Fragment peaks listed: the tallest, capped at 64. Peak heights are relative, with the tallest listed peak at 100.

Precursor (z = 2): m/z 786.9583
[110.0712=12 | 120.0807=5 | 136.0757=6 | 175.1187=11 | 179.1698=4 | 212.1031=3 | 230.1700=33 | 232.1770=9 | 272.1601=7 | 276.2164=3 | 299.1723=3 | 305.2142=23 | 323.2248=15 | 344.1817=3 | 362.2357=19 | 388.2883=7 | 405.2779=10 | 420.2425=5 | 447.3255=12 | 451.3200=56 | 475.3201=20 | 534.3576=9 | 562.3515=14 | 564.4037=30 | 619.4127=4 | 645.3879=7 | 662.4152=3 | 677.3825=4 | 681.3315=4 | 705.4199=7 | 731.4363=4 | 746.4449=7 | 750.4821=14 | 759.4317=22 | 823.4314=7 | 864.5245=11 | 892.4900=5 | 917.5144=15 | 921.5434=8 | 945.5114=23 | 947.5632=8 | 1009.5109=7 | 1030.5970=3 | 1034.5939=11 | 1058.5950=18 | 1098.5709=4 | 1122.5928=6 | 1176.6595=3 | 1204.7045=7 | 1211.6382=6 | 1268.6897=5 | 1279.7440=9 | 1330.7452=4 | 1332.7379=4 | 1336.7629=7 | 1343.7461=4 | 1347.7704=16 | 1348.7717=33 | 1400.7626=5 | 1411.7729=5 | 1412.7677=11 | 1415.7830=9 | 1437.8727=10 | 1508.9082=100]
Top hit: (tmtpro)-GLSM(ox)NWLK(tmtpro) (firm, 99%)
Modifications: a TMTpro tag on the N-terminus, oxidation on M4 and a TMTpro tag on K8
Formula: C59[13C]14H119N13[15N]4O18S
Monoisotopic mass: 1571.8991 Da
Explained intensity: 42%
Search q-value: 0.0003
Protein match: Mitochondrial coenzyme A transporter SLC25A42 (Slc25a42, Q8R0Y8)
Residues: 287-294
Precursor neutral mass: 1571.902 Da
Order taken from the database: none
Assignments: 305.2142: intact tag, 362.2357: b(1), 447.3255: a(2), 451.3200: y(1), 475.3201: b(2), 534.3576: a(3), 562.3515: b(3), 564.4037: y(2), 645.3879: b(4)-CH4SO, 750.4821: y(3), 759.4317: b(5)-CH4SO, 823.4314: b(5), 864.5245: y(4), 945.5114: b(6)-CH4SO, 947.5632: y(5)-CH4SO, 1009.5109: b(6), 1034.5939: y(6)-CH4SO, 1058.5950: b(7)-CH4SO, 1122.5928: b(7)

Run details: Organism of origin: Mus musculus. Experimental condition: strain: C57BL/6J; genotype: wild type; mixed in run: ages 6, 15, 24 and 30 months. The proteins had been digested by trypsin. Data acquired on Orbitrap Fusion Lumos.